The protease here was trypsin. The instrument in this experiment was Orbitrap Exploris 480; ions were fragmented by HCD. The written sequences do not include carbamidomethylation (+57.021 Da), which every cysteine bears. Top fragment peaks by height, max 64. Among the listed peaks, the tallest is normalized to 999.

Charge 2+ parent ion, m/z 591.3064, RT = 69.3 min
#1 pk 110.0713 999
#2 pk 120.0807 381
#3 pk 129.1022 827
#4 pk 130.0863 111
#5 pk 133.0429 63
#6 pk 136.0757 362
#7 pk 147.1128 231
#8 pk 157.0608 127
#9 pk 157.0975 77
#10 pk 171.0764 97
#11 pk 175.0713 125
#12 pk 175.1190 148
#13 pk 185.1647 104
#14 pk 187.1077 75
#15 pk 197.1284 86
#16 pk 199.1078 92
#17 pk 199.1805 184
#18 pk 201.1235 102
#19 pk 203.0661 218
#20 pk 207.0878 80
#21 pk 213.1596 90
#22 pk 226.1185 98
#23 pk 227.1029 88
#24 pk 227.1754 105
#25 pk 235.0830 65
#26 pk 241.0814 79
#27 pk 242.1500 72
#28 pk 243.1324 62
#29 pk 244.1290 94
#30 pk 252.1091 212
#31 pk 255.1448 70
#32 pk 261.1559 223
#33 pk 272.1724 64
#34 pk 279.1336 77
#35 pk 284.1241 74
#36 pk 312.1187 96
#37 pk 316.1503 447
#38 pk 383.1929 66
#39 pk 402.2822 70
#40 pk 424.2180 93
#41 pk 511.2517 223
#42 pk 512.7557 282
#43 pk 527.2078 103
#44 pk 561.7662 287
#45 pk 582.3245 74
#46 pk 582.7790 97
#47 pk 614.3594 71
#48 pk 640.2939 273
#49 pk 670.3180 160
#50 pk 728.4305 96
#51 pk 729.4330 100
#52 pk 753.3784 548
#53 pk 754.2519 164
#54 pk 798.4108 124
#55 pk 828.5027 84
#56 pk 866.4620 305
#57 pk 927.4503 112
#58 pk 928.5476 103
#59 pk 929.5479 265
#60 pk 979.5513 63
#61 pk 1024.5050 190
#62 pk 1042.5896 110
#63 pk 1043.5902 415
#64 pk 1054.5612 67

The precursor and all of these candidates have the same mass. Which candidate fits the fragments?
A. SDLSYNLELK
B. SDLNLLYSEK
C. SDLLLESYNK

Answer C: SDLLLESYNK.

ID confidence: firm, 99%
Assigned peaks:
147.1128 y1
261.1559 y2
424.2180 y3
511.2517 y4
640.2939 y5
753.3784 y6
866.4620 y7
979.5513 y8
203.0661 b2
316.1503 b3
129.1022 y1-H2O
130.0863 y1-NH3
244.1290 y2-NH3
175.0713 a2
136.0757 Y immonium